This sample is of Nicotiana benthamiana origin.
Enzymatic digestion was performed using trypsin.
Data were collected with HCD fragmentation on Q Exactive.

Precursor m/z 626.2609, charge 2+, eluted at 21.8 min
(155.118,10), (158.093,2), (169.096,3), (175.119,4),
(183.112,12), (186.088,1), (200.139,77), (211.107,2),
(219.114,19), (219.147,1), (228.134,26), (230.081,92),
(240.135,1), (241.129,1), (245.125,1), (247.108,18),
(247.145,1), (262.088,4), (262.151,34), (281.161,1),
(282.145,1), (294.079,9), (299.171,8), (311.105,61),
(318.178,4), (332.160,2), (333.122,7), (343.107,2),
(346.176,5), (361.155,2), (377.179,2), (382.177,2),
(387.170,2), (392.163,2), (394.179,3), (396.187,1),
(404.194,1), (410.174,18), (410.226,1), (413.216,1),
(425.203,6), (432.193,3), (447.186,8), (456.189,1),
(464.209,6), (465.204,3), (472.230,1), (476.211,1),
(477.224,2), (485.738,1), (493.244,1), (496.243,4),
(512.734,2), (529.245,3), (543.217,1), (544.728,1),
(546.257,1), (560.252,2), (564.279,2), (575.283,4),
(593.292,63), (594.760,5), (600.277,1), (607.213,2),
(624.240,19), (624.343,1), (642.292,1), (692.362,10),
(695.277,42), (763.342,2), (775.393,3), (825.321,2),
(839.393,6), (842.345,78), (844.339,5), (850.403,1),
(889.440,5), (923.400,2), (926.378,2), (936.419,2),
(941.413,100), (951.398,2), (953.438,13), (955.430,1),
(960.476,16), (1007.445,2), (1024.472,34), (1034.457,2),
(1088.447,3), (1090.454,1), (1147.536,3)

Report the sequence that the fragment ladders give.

Converting the precursor at m/z 626.2609 (2+) to neutral mass gives 1250.507 Da.

y ions, from the C-terminus, starting at water plus a proton (19.018):
y1 175.119: +156.101 = R
y2 262.151: +87.032 = S
y3 377.179: +115.028 = D
y4 464.209: +87.030 = S
y5 624.240: +160.031 = C(+57.02)
y6 695.277: +71.037 = A
y7 842.345: +147.068 = F
y8 941.413: +99.068 = V
y9 1088.447: +147.034 = M(+15.99)
From the final y ion to the whole peptide (MH+): 163.07 = Y

b series, read from the N-terminus, starting from a proton (1.007):
b2 311.105: +310.098 = maybe M(+15.99) + Y; order not shown
b3 410.174: +99.069 = V

Spectrum assigned to YM(+15.99)VFAC(+57.02)SDSR (calc. 1250.506 Da).

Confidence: high, 99%
Ion assignments: 158.093 -> y1-17 | 175.119 -> y1 | 219.114 -> internal-FA | 219.147 -> internal-VF-28 | 245.125 -> y2-17 | 247.108 -> b2-64 | 247.145 -> internal-VF | 262.151 -> y2 | 311.105 -> b2 | 318.178 -> internal-VFA | 346.176 -> b3-64 | 377.179 -> y3 | 382.177 -> a3 | 392.163 -> b3-18 | 394.179 -> internal-M(+15.99)VF | 410.174 -> b3 | 447.186 -> y4-17 | 464.209 -> y4 | 493.244 -> b4-64 | 544.728 -> y9^2 | 564.279 -> b5-64 | 607.213 -> y5-17 | 624.240 -> y5 | 695.277 -> y6 | 825.321 -> y7-17 | 842.345 -> y7 | 923.400 -> y8-18 | 941.413 -> y8 | 1088.447 -> y9
Probably mixed in: NIANM(+15.99)VPAYDK, 2+, precursor 626.31. Ions: 228.134 -> b2 | 299.171 -> b3 | 413.216 -> b4 | 425.203 -> y3 | 496.243 -> y4 | 560.252 -> b5 | 593.292 -> y5 | 692.362 -> y6 | 839.393 -> y7 | 953.438 -> y8 | 1024.472 -> y9